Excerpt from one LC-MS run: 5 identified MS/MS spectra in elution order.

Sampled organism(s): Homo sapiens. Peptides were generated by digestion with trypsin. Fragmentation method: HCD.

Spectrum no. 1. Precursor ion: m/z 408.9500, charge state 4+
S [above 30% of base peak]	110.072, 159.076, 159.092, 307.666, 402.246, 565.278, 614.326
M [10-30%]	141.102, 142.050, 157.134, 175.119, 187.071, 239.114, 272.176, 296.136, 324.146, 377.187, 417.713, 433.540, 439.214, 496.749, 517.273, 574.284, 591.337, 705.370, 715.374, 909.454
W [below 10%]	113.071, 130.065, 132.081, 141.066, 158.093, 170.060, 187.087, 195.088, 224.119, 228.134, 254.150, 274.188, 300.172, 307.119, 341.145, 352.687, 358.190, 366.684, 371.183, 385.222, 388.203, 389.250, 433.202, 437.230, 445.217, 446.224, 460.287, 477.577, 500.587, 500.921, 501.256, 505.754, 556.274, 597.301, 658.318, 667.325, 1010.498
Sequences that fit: {"N(deam)ALWHTGHTPDQVR": "secure"}
Precursor mass error: -5.8 ppm | Protein: Thrombospondin-3 (THBS3, P49746) | Location: 847-860
Annotated peaks: 175.119 is y1+, 274.188 is y2+, 402.246 is y3+, 517.273 is y4+, 614.326 is y5+, 307.666 is y5++, 715.374 is y6+, 358.190 is y6++, 909.454 is y8+, 1010.498 is y9+, 505.754 is y9++, 574.284 is y10++, 667.325 is y11++, 445.217 is y11+++, 187.071 is b2+, 158.093 is y1-NH3+, 385.222 is y3-NH3+, 597.301 is y5-NH3+, 417.713 is y7-H2O++, 446.224 is y8-H2O++, 496.749 is y9-H2O++, 565.278 is y10-H2O++, 658.318 is y11-H2O++, 159.076 is a2+, 195.088 is internal GH, 228.134 is internal QV, 239.114 is internal HT, 272.176 is internal LW-CO, 296.136 is internal HTG, 300.172 is internal LW, 324.146 is internal WH, 341.145 is internal PDQ, 437.230 is internal LWH, 110.072 is H immonium, 159.092 is W immonium

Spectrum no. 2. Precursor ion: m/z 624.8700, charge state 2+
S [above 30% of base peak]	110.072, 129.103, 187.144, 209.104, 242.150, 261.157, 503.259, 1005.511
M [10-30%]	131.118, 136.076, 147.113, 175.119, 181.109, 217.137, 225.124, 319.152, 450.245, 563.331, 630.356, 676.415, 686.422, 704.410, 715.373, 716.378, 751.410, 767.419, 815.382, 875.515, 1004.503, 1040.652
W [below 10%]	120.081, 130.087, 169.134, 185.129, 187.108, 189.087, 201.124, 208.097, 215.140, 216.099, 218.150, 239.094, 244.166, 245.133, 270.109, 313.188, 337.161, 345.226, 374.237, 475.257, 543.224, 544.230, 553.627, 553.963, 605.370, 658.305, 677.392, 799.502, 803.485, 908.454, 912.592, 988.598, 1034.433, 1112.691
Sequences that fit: {"HAQLILAQINK": "probable"}
Precursor mass error: -7.6 ppm | Protein: Actin-binding protein IPP (IPP, Q9Y573) | Location: 19-29
Annotated peaks: 147.113 is y1+, 261.157 is y2+, 374.237 is y3+, 686.422 is y6+, 799.502 is y7+, 912.592 is y8+, 1040.652 is y9+, 209.104 is b2+, 337.161 is b3+, 450.245 is b4+, 563.331 is b5+, 676.415 is b6+, 875.515 is b8+, 988.598 is b9+, 129.103 is y1-H2O+, 130.087 is y1-NH3+, 319.152 is b3-H2O+, 181.109 is a2+, 313.188 is internal AQL, 110.072 is H immonium

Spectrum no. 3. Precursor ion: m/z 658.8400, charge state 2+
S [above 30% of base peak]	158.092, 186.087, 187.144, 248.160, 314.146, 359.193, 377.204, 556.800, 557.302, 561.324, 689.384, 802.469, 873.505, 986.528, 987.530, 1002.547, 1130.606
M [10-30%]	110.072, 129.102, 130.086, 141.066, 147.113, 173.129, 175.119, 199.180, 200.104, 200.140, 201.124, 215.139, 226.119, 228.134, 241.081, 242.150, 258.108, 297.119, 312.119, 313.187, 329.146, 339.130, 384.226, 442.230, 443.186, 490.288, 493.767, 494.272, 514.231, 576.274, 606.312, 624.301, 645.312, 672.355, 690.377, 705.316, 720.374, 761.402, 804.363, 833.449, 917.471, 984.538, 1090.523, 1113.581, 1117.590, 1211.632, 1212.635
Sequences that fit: {"NAQEALQAIETK at M+1": "probable"}
Protein: Exportin-T (XPOT, O43592) | Location: 317-328
Annotated peaks: 147.113 is y1+, 248.160 is y2+, 377.204 is y3+, 490.288 is y4+, 561.324 is y5+, 689.384 is y6+, 802.469 is y7+, 873.505 is y8+, 1002.547 is y9+, 1130.606 is y10+, 186.087 is b2+, 314.146 is b3+, 443.186 is b4+, 514.231 is b5+, 129.102 is y1-H2O+, 130.086 is y1-NH3+, 359.193 is y3-H2O+, 672.355 is y6-NH3+, 984.538 is y9-H2O+, 1113.581 is y10-NH3+, 556.800 is y10-H2O++, 297.119 is b3-NH3+, 158.092 is a2+, 200.104 is internal AQ, 242.150 is internal LQ, 258.108 is internal QE, 313.187 is internal ALQ, 329.146 is internal AQE, 384.226 is internal ALQA, 442.230 is internal QEAL, 557.302 is y10-H2O++ M+1

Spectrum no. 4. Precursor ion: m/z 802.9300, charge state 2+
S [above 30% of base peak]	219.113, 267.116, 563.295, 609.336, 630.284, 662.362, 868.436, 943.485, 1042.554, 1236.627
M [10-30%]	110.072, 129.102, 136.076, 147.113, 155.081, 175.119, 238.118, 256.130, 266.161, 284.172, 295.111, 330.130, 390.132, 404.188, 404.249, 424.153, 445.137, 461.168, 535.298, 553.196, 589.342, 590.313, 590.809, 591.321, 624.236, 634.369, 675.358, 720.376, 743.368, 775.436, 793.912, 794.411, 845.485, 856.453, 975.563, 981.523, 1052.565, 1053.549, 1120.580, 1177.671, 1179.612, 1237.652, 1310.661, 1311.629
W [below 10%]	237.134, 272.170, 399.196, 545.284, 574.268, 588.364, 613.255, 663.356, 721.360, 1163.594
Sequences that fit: {"GPTLGHVSLLPENDR": "probable"}
Precursor mass error: +8.5 ppm | Protein: ATP-dependent zinc metalloprotease YME1L1 (YME1L1, Q96TA2) | Location: 625-639
Annotated peaks: 175.119 is y1+, 404.188 is y3+, 630.284 is y5+, 743.368 is y6+, 856.453 is y7+, 943.485 is y8+, 1042.554 is y9+, 1179.612 is y10+, 590.313 is y10++, 1236.627 is y11+, 675.358 is y12++, 155.081 is b2+, 256.130 is b3+, 563.295 is b6+, 662.362 is b7+, 975.563 is b10+, 613.255 is y5-NH3+, 238.118 is b3-H2O+, 545.284 is b6-H2O+, 535.298 is a6+, 634.369 is a7+, 793.912 is prec-H2O++, 794.411 is prec-NH3++, 237.134 is internal HV, 110.072 is H immonium, 590.809 is y10++ M+1

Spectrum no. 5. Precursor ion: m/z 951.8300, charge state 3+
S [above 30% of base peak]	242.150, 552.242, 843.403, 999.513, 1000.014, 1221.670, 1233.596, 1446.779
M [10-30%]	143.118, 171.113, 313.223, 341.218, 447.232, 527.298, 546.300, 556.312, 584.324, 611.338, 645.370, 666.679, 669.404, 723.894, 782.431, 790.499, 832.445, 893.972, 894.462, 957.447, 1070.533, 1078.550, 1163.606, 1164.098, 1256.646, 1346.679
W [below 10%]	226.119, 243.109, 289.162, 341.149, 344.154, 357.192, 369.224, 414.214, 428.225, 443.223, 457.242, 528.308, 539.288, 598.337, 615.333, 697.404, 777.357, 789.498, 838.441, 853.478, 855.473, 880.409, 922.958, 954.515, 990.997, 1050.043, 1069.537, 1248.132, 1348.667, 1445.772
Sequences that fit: {"AVAVWGIGTPGGPQDPQPGLTAHVVSAGGR at M+1": "probable"}
Protein: tRNA (34-2'-O)-methyltransferase regulator WDR6 (WDR6, Q9NNW5) | Location: 779-808
Annotated peaks: 289.162 is y3+, 447.232 is y5+, 546.300 is y6+, 645.370 is y7+, 782.431 is y8+, 954.515 is y10+, 1221.670 is y13+, 611.338 is y13++, 1446.779 is y15+, 723.894 is y15++, 893.972 is y18++, 999.513 is y21++, 1050.043 is y22++, 1078.550 is y23++, 1256.646 is y26++, 171.113 is b2+, 242.150 is b3+, 341.218 is b4+, 527.298 is b5+, 584.324 is b6+, 697.404 is b7+, 855.473 is b9+, 990.997 is y21-NH3++, 1069.537 is y23-H2O++, 1248.132 is y26-NH3++, 143.118 is a2+, 313.223 is a4+, 669.404 is a7+, 226.119 is internal PQ, 341.149 is internal PQD, 357.192 is internal AVW, 414.214 is internal AVWG, 552.242 is internal PGGPQD, 1000.014 is y21++ M+1